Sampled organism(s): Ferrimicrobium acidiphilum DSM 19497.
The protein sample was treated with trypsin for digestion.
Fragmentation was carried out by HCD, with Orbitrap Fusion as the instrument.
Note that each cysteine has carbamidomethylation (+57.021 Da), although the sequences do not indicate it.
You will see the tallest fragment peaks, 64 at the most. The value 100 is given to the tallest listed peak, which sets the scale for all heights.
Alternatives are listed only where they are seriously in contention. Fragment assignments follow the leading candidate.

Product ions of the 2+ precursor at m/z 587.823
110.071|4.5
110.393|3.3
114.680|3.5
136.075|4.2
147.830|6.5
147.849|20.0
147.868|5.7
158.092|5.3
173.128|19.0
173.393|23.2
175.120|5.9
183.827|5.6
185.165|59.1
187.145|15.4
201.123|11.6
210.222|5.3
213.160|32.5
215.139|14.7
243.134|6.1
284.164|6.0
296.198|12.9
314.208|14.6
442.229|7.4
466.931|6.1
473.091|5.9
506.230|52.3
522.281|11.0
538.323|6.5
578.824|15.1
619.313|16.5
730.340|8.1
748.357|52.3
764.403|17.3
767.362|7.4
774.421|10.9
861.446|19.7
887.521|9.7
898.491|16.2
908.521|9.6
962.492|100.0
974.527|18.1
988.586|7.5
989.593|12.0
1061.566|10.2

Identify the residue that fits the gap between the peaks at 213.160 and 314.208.
The residue mass of threonine (T) is 101.048, which matches the gap of 101.048.

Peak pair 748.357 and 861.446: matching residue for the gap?
Taking the difference yields 113.089, in agreement with leucine or isoleucine (L/I), residue mass 113.084.

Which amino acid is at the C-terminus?
It is lysine (K).

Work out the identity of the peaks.
* 173.128 = VT-CO internal
* 185.165 = a_2
* 187.145 = TI-CO internal
* 201.123 = VT internal
* 213.160 = b_2
* 215.139 = TI internal
* 243.134 = IQ[Deamidated] internal
* 296.198 = b_3-H2O
* 314.208 = b_3
* 442.229 = y_4-CH4SO
* 506.230 = y_4
* 522.281 = y_9-H2O 2+
* 538.323 = b_5-H2O
* 578.824 = parent-H2O 2+
* 619.313 = y_5
* 730.340 = y_6-H2O
* 748.357 = y_6
* 861.446 = y_7
* 898.491 = y_8-CH4SO
* 962.492 = y_8
* 1061.566 = y_9

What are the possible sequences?
IVTIQ[Deamidated]IPM[Oxidation]DK
Posterior probability: 0.95
Not ruled out: n/a